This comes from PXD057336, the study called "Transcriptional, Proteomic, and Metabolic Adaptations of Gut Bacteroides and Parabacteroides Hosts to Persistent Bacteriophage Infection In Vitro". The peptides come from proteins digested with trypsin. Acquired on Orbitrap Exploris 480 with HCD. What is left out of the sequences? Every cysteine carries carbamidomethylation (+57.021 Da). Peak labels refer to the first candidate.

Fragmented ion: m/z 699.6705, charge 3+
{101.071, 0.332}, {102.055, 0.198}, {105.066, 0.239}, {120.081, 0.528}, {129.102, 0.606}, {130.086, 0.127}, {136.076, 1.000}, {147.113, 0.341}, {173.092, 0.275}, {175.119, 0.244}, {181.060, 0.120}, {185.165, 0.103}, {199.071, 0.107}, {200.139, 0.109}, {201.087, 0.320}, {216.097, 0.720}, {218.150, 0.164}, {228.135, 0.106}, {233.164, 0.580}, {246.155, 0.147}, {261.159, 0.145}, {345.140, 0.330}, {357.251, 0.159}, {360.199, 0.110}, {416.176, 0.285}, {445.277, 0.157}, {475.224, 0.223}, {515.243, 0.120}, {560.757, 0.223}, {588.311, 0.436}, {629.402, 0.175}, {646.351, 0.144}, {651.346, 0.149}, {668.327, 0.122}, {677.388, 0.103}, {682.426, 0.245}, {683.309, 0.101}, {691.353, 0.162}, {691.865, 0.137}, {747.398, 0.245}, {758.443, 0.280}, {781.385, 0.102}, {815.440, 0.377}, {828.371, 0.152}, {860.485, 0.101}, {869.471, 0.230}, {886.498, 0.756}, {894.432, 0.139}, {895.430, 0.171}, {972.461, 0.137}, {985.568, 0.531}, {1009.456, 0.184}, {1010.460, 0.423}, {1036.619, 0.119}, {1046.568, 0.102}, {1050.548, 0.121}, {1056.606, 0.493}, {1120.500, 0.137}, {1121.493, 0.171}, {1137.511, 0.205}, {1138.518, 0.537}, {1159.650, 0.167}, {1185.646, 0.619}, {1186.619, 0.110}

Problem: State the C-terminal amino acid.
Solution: Arginine, written R.

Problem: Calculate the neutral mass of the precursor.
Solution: 2095.990 Da = 3 × (m/z − 1.00728).

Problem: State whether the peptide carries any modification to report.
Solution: Yes, modified as follows: oxidation on M11.

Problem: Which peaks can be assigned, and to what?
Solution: imm(Q) at 101.071 | imm(E) at 102.055 | imm(Y) at 136.076 | a2 at 173.092 | y1 at 175.119 | b2 at 201.087 | y2 at 246.155 | y3 at 360.199 | y4 at 475.224 | b5 at 515.243 | y5 at 588.311 | y11-NH3++ at 683.309 | y7 at 815.440 | b9 at 972.461

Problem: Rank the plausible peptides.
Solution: AEADKTVEQYM(ox)NLIDNAR (firm, 99%)
Probably co-isolated: FIQDNETDFIR/2 at m/z 699.34, with b2 at 261.159 | y5 at 651.346 | y7 at 894.432 | y8 at 1009.456 | y9 at 1137.511